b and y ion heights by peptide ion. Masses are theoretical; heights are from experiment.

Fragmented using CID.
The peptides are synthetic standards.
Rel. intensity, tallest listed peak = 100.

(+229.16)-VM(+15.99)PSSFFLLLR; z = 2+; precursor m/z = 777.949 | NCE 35
{288.203, 3} y2,{329.239, 64} b1,{331.223, 2} y5^2+,{401.287, 5} y3,{448.274, 3} y7^2+,{476.274, 31} b2,{491.790, 2} y8^2+,{514.371, 4} y4,
{540.316, 2} y9^2+,{573.327, 4} b3,{613.834, 4} y10^2+,{660.359, 9} b4,{661.440, 11} y5,{808.508, 8} y6,{894.459, 20} b6,{895.540, 17} y7,
{982.572, 7} y8,{1041.528, 22} b7,{1079.625, 100} y9,{1154.612, 23} b8,{1226.660, 37} y10,{1267.696, 17} b9,{1380.780, 16} b10

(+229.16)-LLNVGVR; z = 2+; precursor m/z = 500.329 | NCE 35
{175.119, 38} y1,{215.642, 3} y4^2+,{274.187, 2} y2,{331.209, 7} y3,{343.254, 35} b1,{430.277, 9} y4,{456.338, 20} b2,{544.320, 19} y5,
{570.381, 60} b3,{657.404, 64} y6,{669.450, 44} b4,{726.471, 100} b5,{825.540, 77} b6

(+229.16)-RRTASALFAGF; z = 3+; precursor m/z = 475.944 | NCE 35
{166.086, 17} y1,{223.108, 18} y2,{294.145, 2} y3,{436.767, 2} b6^2+,{441.213, 1} y4,{493.309, 13} b7^2+,{566.843, 53} b8^2+,{602.362, 88} b9^2+,
{630.872, 100} b10^2+

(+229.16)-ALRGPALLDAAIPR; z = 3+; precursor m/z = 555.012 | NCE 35
{175.119, 2} y1,{272.172, 8} y2,{285.700, 7} b3^2+,{301.207, 2} b1,{314.211, 4} b4^2+,{385.256, 3} y3,{398.256, 4} b6^2+,{414.291, 3} b2,
{454.798, 8} b7^2+,{456.293, 7} y4,{511.340, 11} b8^2+,{527.330, 84} y5,{568.853, 100} b9^2+,{604.372, 14} b10^2+,{625.372, 5} y12^2+,{639.890, 34} b11^2+,
{642.357, 20} y6,{681.914, 7} y13^2+,{696.432, 35} b12^2+,{744.959, 3} b13^2+,{755.441, 26} y7,{868.525, 3} y8,{908.588, 3} b7,{1036.615, 3} y10,
{1093.636, 3} y11,{1278.773, 2} b11